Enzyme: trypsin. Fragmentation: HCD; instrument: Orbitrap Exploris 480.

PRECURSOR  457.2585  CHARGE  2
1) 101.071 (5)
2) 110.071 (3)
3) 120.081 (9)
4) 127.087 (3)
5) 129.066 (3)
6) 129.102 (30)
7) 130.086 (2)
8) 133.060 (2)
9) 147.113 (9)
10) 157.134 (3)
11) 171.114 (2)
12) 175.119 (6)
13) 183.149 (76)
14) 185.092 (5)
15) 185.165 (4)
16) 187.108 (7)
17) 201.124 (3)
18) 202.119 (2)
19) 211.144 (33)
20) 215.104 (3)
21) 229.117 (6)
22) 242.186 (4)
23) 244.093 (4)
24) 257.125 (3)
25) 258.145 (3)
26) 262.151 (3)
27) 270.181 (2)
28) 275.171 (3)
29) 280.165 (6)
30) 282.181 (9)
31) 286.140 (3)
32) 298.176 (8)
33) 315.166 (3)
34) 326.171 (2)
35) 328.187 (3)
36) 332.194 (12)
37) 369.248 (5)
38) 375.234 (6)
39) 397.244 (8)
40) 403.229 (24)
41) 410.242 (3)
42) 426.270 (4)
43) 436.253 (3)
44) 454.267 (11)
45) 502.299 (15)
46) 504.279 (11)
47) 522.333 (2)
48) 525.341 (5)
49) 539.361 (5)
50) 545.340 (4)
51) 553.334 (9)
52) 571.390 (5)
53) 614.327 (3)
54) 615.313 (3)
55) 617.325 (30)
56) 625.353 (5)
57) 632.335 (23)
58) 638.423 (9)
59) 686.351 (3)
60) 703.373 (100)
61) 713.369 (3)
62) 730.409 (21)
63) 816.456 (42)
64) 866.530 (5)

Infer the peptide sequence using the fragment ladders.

Neutral mass 912.502 Da (precursor m/z 457.2585, 2+).

y ladder, starting at 19.018 for water plus a proton, read from the C-terminus:
y1 175.119: +156.101 = R
y2 262.151: +87.032 = S
y3 375.234: +113.083 = L/I
y4 504.279: +129.045 = E
y5 632.335: +128.056 = Q
y6 703.373: +71.038 = A
y7 816.456: +113.083 = L/I
Mass difference, last y ion to MH+: 97.05 = P

Reading the b ions from the N-terminus, with a proton (1.007) as the start:
b2 211.144: +210.137 = perhaps L/I + P (order unknown)
b3 282.181: +71.037 = A
b4 410.242: +128.061 = Q

The assignment is PLAQEISR, and calculation gives its mass as 912.503 Da. The mass differences alone cannot distinguish L from I.

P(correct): 99%
What each peak is:
ion	m/z
imm. Q	101.071
y1	175.119
a2	183.149
int IS	201.124
b2	211.144
y2	262.151
b3	282.181
y3	375.234
b4	410.242
y4	504.279
y5-H2O	614.327
y5-NH3	615.313
y5	632.335
y6-NH3	686.351
y6	703.373
y7	816.456